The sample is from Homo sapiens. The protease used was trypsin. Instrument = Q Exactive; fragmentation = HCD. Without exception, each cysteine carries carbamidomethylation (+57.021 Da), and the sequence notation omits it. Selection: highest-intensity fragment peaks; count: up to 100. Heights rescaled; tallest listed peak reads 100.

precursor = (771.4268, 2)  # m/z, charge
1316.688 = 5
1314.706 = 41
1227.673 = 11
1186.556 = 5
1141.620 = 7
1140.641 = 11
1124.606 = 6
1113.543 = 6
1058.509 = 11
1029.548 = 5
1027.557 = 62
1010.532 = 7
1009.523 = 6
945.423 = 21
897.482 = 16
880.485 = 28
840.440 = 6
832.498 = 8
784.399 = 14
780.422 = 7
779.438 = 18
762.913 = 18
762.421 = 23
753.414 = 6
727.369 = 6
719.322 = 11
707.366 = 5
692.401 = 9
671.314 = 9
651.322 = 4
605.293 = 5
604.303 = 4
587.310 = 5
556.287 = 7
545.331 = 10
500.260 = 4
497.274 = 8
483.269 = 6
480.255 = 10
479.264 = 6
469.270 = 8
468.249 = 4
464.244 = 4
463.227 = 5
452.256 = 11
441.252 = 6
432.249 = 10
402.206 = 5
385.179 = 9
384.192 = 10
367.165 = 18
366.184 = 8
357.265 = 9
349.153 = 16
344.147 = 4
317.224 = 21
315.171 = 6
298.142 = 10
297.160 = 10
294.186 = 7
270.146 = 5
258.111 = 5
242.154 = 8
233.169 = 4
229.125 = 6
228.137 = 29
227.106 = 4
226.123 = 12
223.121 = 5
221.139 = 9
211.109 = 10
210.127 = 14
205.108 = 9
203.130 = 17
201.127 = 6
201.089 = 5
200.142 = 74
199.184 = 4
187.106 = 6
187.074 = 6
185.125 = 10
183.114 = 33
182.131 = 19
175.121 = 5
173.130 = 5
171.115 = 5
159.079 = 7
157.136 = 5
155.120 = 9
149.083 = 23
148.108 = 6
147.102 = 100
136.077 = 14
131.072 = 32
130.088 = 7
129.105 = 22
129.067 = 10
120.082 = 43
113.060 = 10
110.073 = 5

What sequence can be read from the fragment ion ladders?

Converting the precursor at m/z 771.4268 (2+) to neutral mass gives 1540.839 Da.

Stepping through the y ions from the C-terminus, beginning from water plus a proton (19.018):
y(n) 317.224: +298.206 = a gap, not read here
y(n) 432.249: +115.025 = D
y(n) 545.331: +113.082 = L/I
y(n) 692.401: +147.070 = F
y(n) 779.438: +87.037 = S
y(n) 880.485: +101.047 = T
y(n) 1027.557: +147.072 = F
y(n) 1140.641: +113.084 = L/I
y(n) 1227.673: +87.032 = S
y(n) 1314.706: +87.033 = S
Mass difference, last y ion to MH+: 227.14 = maybe A + R, or L/I + N, or Q + V; order not shown

From a start of one proton (1.007), the b ions read from the N-terminal end:
b2 228.137: +227.130 = maybe A + R, or L/I + N, or Q + V; order not shown
b3 315.171: +87.034 = S
b4 402.206: +87.035 = S

The steps fix [227.130 Da]SSLFTSFLD[298.206 Da], where a mass stands for residues that they leave open. L is written for L/I.

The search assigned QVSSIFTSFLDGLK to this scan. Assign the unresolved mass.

QV weighs 227.127, for the gap of 227.130.
GLK weighs 298.200, for the gap of 298.206.
Calculated mass 1540.814 Da; observed 1540.839 Da.

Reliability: 99%
Annotation:
m/z 120.082: immonium F
m/z 130.088: y1-NH3
m/z 171.115: internal GL
m/z 173.130: internal SI-CO
m/z 183.114: internal SI-H2O
m/z 200.142: a2
m/z 201.127: internal SI
m/z 210.127: b2-H2O
m/z 211.109: b2-NH3
m/z 228.137: b2
m/z 297.160: b3-H2O
m/z 298.142: b3-NH3
m/z 315.171: b3
m/z 317.224: y3
m/z 384.192: b4-H2O
m/z 385.179: b4-NH3
m/z 402.206: b4
m/z 432.249: y4
m/z 463.227: internal SFLD
m/z 497.274: b5-H2O
m/z 545.331: y5
m/z 692.401: y6
m/z 762.421: precursor-H2O++
m/z 762.913: precursor-NH3++
m/z 779.438: y7
m/z 880.485: y8
m/z 1010.532: y9-NH3
m/z 1027.557: y9
m/z 1140.641: y10
m/z 1227.673: y11
m/z 1314.706: y12